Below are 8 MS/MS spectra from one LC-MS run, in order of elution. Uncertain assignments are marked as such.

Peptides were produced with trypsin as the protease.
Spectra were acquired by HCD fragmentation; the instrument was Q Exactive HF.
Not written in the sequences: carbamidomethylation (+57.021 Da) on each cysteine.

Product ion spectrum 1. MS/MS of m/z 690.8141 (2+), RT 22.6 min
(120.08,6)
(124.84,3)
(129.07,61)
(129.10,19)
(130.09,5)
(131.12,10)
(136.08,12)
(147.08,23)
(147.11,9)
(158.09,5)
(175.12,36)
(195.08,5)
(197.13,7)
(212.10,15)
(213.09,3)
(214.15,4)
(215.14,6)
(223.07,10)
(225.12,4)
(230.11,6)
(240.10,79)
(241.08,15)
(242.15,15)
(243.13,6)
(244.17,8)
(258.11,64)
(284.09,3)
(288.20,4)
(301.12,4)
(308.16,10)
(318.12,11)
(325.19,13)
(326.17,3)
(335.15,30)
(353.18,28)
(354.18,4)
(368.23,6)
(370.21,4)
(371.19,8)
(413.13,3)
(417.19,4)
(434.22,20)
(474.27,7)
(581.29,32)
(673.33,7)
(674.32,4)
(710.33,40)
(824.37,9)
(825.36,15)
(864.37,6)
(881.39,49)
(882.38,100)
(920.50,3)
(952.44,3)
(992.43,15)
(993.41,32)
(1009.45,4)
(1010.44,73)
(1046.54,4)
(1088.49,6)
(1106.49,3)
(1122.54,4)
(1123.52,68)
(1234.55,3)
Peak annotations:
175.12,y(1)
335.15,y(2)
434.22,y(3)
581.29,y(4)
710.33,y(5)
825.36,y(6)
882.38,y(7)
1010.44,y(8)
1123.52,y(9)
258.11,b(2)
371.19,b(3)
158.09,y(1)-NH3
318.12,y(2)-NH3
417.19,y(3)-NH3
864.37,y(7)-H2O
992.43,y(8)-H2O
993.41,y(8)-NH3
1106.49,y(9)-NH3
1234.55,y(10)-NH3
240.10,b(2)-H2O
241.08,b(2)-NH3
353.18,b(3)-H2O
230.11,a(2)
214.15,int QL-CO
242.15,int QL
301.12,int QGN[Deamidated]
370.21,int QLQ
120.08,immonium F
Peptide candidates:
1. EQLQGN[Deamidated]EFVCR (fairly confident, 90%)
2. EQLQ[Deamidated]GNEFVCR (doubtful, 5%)
Same sequence; the site is what is uncertain.
Modifications: deamidation on N6 | Error: -0.2 ppm | Protein's organism: Gallus gallus | Precursor neutral mass: 1379.614 Da

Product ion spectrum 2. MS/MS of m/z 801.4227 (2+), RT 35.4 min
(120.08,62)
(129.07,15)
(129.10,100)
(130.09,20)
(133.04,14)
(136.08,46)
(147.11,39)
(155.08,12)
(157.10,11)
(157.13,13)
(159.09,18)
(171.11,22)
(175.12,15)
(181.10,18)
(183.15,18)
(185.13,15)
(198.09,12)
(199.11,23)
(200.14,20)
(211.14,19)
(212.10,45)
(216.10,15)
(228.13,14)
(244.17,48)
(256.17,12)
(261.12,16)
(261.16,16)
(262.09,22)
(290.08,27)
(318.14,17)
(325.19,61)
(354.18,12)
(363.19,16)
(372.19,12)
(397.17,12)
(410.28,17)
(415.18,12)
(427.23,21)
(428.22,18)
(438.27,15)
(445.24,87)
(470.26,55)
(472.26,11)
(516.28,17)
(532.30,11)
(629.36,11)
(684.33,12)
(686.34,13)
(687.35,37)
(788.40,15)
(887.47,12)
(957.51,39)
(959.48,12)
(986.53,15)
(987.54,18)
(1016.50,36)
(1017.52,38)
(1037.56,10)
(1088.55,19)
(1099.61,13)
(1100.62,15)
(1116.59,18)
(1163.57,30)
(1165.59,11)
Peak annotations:
147.11,y(1)
261.16,y(2)
445.24,y(4)
516.28,y(5)
629.36,y(6)
959.48,y(10)
1016.50,y(11)
1163.57,y(12)
211.14,b(2)
325.19,b(3)
438.27,b(4)
129.10,y(1)-H2O
130.09,y(1)-NH3
427.23,y(4)-H2O
687.35,y(14)-NH3^2+
183.15,a(2)
410.28,a(4)
198.09,int GSA-H2O
216.10,int GSA
120.08,immonium F
Peptide candidates:
1. LPNLFGGSADLAPSNK as its M+1 isotope (confident, 99%)
Modifications: none | Precursor neutral mass: 1600.831 Da (M+1 peak)

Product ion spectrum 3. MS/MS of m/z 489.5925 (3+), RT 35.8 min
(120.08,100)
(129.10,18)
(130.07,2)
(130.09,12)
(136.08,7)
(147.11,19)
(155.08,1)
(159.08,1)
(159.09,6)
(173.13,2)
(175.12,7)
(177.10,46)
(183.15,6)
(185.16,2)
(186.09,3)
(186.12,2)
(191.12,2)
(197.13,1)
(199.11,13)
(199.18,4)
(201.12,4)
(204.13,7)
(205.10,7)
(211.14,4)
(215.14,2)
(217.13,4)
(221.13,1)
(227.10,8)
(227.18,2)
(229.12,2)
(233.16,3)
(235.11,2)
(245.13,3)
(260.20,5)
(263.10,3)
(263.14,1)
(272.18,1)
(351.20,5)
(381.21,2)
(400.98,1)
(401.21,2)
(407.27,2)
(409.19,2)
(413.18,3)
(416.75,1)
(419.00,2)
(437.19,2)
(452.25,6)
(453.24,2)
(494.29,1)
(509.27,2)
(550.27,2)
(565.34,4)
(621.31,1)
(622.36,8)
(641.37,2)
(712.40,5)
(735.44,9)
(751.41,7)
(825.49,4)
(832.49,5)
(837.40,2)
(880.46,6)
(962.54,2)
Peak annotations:
147.11,y(1)
260.20,y(2)
407.27,y(3)
204.13,y(3)^2+
641.37,y(5)
712.40,y(6)
825.49,y(7)
962.54,y(8)
205.10,b(2)
129.10,y(1)-H2O
130.09,y(1)-NH3
177.10,a(2)
186.09,int AN
235.11,int FS
437.19,int ANNH
120.08,immonium F
Peptide candidates:
1. GFANNHLAFSFLK as its M+1 isotope (confident, 99%)
Modifications: none | Precursor neutral mass: 1465.756 Da (M+1 peak)

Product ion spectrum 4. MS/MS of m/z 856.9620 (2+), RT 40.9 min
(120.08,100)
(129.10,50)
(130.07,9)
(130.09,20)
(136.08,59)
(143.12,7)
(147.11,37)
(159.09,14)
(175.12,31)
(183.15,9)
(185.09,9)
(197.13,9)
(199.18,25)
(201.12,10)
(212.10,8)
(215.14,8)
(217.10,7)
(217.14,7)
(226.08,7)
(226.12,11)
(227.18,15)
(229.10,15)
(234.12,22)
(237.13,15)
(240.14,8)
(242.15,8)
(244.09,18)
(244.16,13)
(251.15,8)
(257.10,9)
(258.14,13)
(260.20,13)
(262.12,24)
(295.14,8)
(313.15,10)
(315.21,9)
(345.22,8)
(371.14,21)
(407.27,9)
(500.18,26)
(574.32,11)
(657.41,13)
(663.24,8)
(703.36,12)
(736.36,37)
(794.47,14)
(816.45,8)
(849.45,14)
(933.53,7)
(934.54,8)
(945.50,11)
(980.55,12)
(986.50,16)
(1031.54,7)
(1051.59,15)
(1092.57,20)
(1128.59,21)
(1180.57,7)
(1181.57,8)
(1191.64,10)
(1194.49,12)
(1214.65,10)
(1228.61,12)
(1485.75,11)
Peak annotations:
175.12,y(1)
736.36,y(5)
849.45,y(6)
986.50,y(7)
1228.61,y(10)
1485.75,y(13)
227.18,b(2)
199.18,a(2)
240.14,int LGS-H2O
258.14,int LGS
120.08,immonium F
159.09,immonium W
Peptide candidates:
1. ILGSLGNAHLPMFWR as its M+1 isotope (fairly confident, 85%)
2. another sequence or form (doubtful, 15%)
Modifications: none | Precursor neutral mass: 1711.909 Da (M+1 peak)

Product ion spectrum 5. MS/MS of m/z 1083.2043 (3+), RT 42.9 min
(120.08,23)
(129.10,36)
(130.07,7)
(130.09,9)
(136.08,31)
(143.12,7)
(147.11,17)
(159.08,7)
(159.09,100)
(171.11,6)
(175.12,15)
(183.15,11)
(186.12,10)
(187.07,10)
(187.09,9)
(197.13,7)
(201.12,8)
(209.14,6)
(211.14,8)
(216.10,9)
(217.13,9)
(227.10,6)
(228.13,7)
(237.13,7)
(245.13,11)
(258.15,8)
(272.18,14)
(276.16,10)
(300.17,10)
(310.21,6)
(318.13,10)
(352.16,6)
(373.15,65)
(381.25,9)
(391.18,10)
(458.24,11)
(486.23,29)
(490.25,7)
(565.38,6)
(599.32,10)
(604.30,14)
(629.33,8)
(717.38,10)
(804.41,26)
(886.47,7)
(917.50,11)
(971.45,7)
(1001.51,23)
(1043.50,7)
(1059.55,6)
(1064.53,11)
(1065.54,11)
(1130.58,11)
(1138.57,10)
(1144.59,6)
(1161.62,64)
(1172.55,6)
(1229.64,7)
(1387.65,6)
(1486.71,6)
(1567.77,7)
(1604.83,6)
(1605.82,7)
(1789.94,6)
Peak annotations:
147.11,y(1)
276.16,y(2)
391.18,y(3)
490.25,y(4)
604.30,y(5)
717.38,y(6)
804.41,y(7)
917.50,y(8)
1161.62,y(10)
1604.83,y(14)
1789.94,y(16)
187.07,b(2)
373.15,b(3)
486.23,b(4)
599.32,b(5)
1043.50,b(9)
129.10,y(1)-H2O
130.09,y(1)-NH3
258.15,y(2)-H2O
187.09,y(3)-H2O^2+
1144.59,y(10)-NH3
886.47,y(16)-H2O^2+
1065.54,y(19)-NH3^2+
159.08,a(2)
458.24,a(4)
186.12,int GK
197.13,int VP
201.12,int IS
217.13,int PF-CO
228.13,int LN
245.13,int PF
120.08,immonium F
159.09,immonium W
Peptide candidates:
1. GEWIISQ[Deamidated]VEGEEVGKTENVPFISLNVDEK as its M+1 isotope (tentative, 50%)
2. GEWIISQVEGEEVGKTEN[Deamidated]VPFISLNVDEK as its M+1 isotope (doubtful, 35%)
3. another sequence or form (doubtful, 15%)
Precursor neutral mass: 3246.591 Da (M+1 peak)

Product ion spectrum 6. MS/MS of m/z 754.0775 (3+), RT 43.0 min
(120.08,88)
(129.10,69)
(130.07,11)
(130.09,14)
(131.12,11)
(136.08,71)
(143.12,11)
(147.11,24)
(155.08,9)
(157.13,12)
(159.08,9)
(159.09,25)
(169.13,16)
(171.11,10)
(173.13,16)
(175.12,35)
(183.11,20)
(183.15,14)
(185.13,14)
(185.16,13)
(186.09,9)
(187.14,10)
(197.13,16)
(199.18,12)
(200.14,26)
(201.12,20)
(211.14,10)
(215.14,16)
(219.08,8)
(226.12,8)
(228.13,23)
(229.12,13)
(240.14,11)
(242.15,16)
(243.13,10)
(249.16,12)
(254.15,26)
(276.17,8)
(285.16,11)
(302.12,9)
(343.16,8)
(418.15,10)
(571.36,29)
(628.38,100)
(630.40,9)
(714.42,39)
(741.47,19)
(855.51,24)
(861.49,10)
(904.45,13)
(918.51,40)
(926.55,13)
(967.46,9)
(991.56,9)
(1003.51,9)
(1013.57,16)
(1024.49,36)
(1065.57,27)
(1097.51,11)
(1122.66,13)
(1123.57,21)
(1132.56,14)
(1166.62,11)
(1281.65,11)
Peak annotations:
175.12,y(1)
276.17,y(2)
571.36,y(5)
628.38,y(6)
741.47,y(7)
855.51,y(8)
926.55,y(9)
1013.57,y(10)
219.08,b(2)
904.45,b(8)
1003.51,b(9)
1132.56,b(10)
302.12,b(3)-H2O
254.15,int GPV
285.16,int NIG
Peptide candidates:
1. MSTVEKDLVELSANIGPVVTR as its M+2 isotope (confident, 99%)
Modifications: none | Precursor neutral mass: 2259.211 Da (M+2 peak)

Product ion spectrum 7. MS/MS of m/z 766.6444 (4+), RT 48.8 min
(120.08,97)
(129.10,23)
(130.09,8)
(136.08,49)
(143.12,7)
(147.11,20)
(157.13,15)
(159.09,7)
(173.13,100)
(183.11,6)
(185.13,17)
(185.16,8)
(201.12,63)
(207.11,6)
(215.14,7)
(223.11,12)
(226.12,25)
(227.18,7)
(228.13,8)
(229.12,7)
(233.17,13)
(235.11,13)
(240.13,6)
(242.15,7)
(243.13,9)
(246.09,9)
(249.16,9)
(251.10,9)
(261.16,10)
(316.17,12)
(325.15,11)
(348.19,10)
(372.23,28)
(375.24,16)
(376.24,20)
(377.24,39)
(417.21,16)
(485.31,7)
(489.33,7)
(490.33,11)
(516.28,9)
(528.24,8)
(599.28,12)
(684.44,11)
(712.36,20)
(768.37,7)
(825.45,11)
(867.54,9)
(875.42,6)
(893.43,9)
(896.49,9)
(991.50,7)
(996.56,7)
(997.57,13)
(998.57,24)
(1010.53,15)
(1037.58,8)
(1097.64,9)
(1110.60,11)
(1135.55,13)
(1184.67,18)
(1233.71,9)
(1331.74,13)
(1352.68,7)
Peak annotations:
147.11,y(1)
207.11,y(3)^2+
528.24,y(4)
599.28,y(5)
712.36,y(6)
825.45,y(7)
896.49,y(8)
1010.53,y(9)
1352.68,y(12)
893.43,b(7)
1135.55,b(9)
129.10,y(1)-H2O
130.09,y(1)-NH3
240.13,b(2)-H2O
875.42,b(7)-H2O
136.08,immonium Y
Peptide candidates:
1. EKIETEYLEVLSYIDNLNAILADEHK as its M+1 isotope (fairly confident, 90%)
Modifications: none | Precursor neutral mass: 3062.548 Da (M+1 peak)

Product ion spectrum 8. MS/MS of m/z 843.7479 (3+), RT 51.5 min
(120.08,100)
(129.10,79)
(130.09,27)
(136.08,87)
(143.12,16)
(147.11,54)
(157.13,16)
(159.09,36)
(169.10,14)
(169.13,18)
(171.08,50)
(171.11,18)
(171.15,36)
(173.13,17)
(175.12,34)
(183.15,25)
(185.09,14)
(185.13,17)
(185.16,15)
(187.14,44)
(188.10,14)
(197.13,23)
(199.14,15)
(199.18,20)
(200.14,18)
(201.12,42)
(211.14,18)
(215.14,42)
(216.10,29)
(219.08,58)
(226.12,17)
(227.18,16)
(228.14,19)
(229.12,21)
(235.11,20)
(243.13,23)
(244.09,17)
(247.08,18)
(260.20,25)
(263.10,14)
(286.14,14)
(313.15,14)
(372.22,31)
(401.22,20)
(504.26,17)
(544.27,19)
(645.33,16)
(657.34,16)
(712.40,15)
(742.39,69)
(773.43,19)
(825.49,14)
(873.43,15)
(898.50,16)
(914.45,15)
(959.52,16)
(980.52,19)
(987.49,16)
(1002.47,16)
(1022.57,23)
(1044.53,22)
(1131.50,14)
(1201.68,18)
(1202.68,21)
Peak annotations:
147.11,y(1)
504.26,y(4)
773.43,y(7)
959.52,y(8)
247.08,b(2)
129.10,y(1)-H2O
130.09,y(1)-NH3
219.08,a(2)
120.08,immonium F
159.09,immonium W
Peptide candidates:
1. DMSGTLGFNEFKELWAVVNGWK as its M+1 isotope (tentative, 60%)
2. another sequence or form (tentative, 40%)
Precursor neutral mass: 2528.222 Da (M+1 peak)